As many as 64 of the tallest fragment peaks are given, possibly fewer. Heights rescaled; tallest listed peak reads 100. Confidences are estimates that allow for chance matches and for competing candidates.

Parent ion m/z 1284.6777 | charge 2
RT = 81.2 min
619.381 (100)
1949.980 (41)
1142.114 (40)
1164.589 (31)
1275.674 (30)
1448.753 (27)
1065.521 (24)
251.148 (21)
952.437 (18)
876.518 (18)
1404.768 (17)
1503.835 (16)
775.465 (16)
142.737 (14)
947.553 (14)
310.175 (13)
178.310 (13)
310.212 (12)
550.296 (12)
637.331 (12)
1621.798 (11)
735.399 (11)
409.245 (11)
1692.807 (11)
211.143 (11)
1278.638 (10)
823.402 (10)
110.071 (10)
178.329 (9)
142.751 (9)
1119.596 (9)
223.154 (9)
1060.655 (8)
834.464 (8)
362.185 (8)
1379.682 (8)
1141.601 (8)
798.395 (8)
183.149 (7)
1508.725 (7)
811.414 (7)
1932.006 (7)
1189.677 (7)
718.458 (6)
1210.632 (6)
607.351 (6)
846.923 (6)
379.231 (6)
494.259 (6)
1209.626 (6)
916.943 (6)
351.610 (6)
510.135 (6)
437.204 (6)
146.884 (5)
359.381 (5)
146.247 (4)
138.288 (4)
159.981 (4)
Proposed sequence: HLEGLSGEEIVNTELATGVPIVYK (confidence 0.99)
Mods: none | Molecular formula: C115H186N28O38 | Calculated monoisotopic mass: 2567.3483 Da | Precursor mass error: -2.9 ppm | Residues the ladder does not order: H1-L2, E3-L5, G7-E8, P20-I21, Y23-K24
Labelled peaks: 110.07 (imm(H)) | 183.15 (PI-CO internal) | 211.14 (PI internal) | 223.15 (a2) | 251.15 (b2) | 310.18 (y2) | 310.21 (VPI internal) | 362.19 (b3-H2O) | 409.25 (y3) | 550.30 (b5) | 619.38 (y5) | 637.33 (b6) | 718.46 (y6) | 775.47 (y7) | 811.41 (b15(2+)) | 823.40 (b8) | 846.92 (b16(2+)) | 876.52 (y8) | 916.94 (b18-H2O(2+)) | 947.55 (y9) | 952.44 (b9) | 1060.66 (y10) | 1065.52 (b10) | 1164.59 (b11) | 1189.68 (y11) | 1275.67 (parent-H2O(2+)) | 1278.64 (b12) | 1379.68 (b13) | 1404.77 (y13) | 1503.84 (y14) | 1508.73 (b14) | 1621.80 (b15) | 1932.01 (y18) | 1949.98 (b19)

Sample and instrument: The study covers Yarrowia lipolytica and Rhodotorula toruloides. Conditions of this sample: strain: IFO0880; material: cells; method: label-free data-dependent acquisition, Orbitrap Fusion Lumos. Proteins were subjected to digestion with trypsin. Fragment ions were generated by HCD.